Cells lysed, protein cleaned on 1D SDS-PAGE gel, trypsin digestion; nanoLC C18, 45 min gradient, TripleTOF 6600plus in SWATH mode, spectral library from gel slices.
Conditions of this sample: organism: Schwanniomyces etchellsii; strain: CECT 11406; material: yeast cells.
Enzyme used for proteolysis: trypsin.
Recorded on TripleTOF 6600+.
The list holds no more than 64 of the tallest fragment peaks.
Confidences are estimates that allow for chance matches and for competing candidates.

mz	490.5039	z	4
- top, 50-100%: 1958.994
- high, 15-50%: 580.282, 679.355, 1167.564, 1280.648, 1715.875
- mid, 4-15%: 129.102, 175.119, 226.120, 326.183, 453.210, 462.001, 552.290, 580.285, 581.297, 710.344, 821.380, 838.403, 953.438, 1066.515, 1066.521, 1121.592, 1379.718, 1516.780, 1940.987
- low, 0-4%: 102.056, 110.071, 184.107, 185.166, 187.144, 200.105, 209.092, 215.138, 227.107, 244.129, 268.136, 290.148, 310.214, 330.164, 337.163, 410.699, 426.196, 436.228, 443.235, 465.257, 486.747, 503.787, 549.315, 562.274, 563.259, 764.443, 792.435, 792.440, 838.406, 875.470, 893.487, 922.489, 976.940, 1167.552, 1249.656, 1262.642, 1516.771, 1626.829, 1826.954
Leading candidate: DKAQHVITLDQEKYDR
Conf.: firm, 99%
Calculated mass: 1957.9858 Da | Precursor mass error: +0.4 ppm | Explained intensity: 82% | Order not fixed by the main ion series: A3-Q4
Fragment assignments: immonium E at 102.056 | immonium H at 110.071 | y1 at 175.119 | int IT-CO at 187.144 | int AQ at 200.105 | int IT at 215.138 | b2-H2O at 226.120 | y3^2 at 227.107 | b2 at 244.129 | y2 at 290.148 | int TLD at 330.164 | int AQH at 337.163 | y6-H2O^2 at 410.699 | b4-NH3 at 426.196 | int AQHV at 436.228 | y3 at 453.210 | int KAQH at 465.257 | b9^2 at 503.787 | b10-H2O^2 at 552.290 | b5-H2O at 562.274 | b5-NH3 at 563.259 | b5 at 580.282 | y4 at 581.297 | b6 at 679.355 | y5 at 710.344 | a7 at 764.443 | b7 at 792.435 | y6-NH3 at 821.380 | y6 at 838.406 | b8-H2O at 875.470 | b8 at 893.487 | y15^2 at 922.489 | y7 at 953.438 | y8 at 1066.515 | b10 at 1121.592 | y9 at 1167.564 | b11 at 1249.656 | y10-H2O at 1262.642 | y10 at 1280.648 | y11 at 1379.718 | y12 at 1516.780 | y13-H2O at 1626.829 | y14 at 1715.875 | y15-NH3 at 1826.954 | precursor at 1958.994